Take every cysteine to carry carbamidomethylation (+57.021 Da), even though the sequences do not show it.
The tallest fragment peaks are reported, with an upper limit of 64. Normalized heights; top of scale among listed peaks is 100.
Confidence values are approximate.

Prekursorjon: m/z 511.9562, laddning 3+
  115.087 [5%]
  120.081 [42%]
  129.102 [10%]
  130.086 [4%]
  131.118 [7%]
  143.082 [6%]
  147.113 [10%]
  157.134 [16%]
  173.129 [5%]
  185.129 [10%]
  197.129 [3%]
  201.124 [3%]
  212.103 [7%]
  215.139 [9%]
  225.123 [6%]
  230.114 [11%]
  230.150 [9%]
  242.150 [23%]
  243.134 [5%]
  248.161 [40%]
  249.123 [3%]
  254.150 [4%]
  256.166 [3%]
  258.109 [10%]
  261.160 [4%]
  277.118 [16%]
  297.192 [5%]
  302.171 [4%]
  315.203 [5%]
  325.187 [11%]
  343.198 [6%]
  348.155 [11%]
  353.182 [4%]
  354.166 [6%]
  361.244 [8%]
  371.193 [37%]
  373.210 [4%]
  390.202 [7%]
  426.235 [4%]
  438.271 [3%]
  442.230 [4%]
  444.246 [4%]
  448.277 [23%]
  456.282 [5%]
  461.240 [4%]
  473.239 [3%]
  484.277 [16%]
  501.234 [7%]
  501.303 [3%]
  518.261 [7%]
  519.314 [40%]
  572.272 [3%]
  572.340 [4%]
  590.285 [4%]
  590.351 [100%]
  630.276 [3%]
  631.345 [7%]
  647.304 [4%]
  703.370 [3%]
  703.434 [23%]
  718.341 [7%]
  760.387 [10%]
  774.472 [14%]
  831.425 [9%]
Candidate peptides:
#1 LQEIFEAIAASITK (confidence 99%)
Error: +1.1 ppm
Matched intensity: 88%
Bonds covered: 12 of 13
Protein match: Apolipoprotein A-I (LOC127362115, A0A8P4GDQ8)
Location: 249-262
Species: Dicentrarchus labrax
Assignments:
y1: 147.11
y2: 248.16
y3: 361.24
y4: 448.28
y5: 519.31
y6: 590.35
y7: 703.43
y8: 774.47
b2: 242.15
b3: 371.19
b4: 484.28
b5: 631.35
b6: 760.39
b7: 831.43
y1-H2O: 129.10
y1-NH3: 130.09
y2-H2O: 230.15
y5-H2O: 501.30
y6-H2O: 572.34
b2-NH3: 225.12
b3-H2O: 353.18
b3-NH3: 354.17
a3: 343.20
a4: 456.28
internal AA-CO: 115.09
internal AA: 143.08
internal AI-CO: 157.13
internal SI-CO: 173.13
internal AI: 185.13
internal IT-H2O: 197.13
internal SI: 201.12
internal AAS-H2O: 212.10
internal IT: 215.14
internal AAS: 230.11
internal EI: 243.13
internal FE-CO: 249.12
internal AIA: 256.17
internal QE: 258.11
internal IF: 261.16
internal FE: 277.12
internal SIT: 302.17
internal FEA: 348.16
internal ASIT: 373.21
internal EIF: 390.20
internal IFEA: 461.24
internal QEIF: 518.26
imm F: 120.08

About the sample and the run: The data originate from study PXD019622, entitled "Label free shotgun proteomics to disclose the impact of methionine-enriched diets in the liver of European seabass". Taxonomy: Dicentrarchus labrax. Sample conditions: material: liver; time: 85 days of feeding. For digestion, trypsin was used. Instrument of acquisition: Q Exactive.